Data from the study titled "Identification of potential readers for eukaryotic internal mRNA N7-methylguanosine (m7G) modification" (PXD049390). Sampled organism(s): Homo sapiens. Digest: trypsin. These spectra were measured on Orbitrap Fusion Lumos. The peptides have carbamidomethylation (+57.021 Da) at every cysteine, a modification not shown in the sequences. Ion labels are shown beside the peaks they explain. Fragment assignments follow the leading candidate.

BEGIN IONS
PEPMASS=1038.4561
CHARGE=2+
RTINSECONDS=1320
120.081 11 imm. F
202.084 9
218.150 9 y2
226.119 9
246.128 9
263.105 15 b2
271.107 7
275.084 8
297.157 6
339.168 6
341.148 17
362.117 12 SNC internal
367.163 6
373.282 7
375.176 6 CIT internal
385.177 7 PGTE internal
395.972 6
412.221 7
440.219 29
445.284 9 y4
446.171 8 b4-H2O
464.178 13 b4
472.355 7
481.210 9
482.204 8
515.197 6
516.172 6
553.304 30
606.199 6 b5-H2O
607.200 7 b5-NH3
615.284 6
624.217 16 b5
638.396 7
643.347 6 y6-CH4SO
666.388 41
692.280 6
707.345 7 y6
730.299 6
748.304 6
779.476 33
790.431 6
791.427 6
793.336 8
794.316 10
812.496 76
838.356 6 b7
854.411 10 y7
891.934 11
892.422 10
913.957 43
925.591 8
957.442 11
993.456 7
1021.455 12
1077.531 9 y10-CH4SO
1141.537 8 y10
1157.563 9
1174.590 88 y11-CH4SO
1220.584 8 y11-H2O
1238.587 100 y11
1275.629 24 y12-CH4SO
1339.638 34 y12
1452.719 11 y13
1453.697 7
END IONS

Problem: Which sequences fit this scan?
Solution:
  FDSNCITPGTEFM[+15.9949]DNLAK	99%

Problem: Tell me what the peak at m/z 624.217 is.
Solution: That's b5 at m/z 624.217, in other words the first 5 residues (FDSNC), charge 1+.

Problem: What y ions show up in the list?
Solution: y2, y4, y6, y7, y10, y11, y12 and y13.

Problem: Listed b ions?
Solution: b2, b4, b5 and b7.